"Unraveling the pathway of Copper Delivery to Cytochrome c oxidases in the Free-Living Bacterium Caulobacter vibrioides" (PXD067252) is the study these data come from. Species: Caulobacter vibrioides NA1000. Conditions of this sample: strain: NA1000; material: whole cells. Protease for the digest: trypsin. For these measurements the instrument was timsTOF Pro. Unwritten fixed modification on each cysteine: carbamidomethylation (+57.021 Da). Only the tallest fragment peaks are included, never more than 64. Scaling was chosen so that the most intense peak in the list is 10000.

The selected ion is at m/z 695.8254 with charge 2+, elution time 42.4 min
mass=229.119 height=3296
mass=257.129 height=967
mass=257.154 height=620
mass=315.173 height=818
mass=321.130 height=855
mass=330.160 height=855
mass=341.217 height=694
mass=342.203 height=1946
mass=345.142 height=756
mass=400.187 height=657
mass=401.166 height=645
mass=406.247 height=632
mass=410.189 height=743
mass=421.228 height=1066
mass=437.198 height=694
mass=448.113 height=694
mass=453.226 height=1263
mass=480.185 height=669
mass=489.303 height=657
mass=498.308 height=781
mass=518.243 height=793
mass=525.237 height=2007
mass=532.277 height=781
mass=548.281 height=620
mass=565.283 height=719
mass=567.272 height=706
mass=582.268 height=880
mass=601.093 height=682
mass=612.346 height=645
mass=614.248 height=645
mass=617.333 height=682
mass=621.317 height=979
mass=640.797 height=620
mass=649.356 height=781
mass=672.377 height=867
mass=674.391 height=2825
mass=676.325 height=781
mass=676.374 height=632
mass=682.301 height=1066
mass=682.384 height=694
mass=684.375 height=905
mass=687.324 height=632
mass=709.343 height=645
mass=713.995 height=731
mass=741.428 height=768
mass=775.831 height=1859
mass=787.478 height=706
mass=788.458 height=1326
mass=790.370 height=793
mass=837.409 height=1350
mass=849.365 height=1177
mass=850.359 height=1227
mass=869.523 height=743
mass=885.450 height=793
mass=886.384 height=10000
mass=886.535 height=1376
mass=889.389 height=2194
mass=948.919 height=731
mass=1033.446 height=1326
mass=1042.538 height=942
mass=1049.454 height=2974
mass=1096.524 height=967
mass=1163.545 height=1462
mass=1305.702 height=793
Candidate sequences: {"VELYGFDNFMR": 0.99}
PTMs: none; Elemental formula: C64H91N15O18S; Precursor mass error: -1.8 ppm; Residues whose order the peaks leave open: V1-E2, G5-F6, F9-R11
Fragment assignments: 453.226 = y3 +FMR, 567.272 = y4 +N, 682.301 = y5 +D, 886.384 = y7 +GF, 1049.454 = y8 +Y, 525.237 = y8 2+, 229.119 = b2 +VE, 342.203 = b3 +L, 687.324 = p-NH3 2+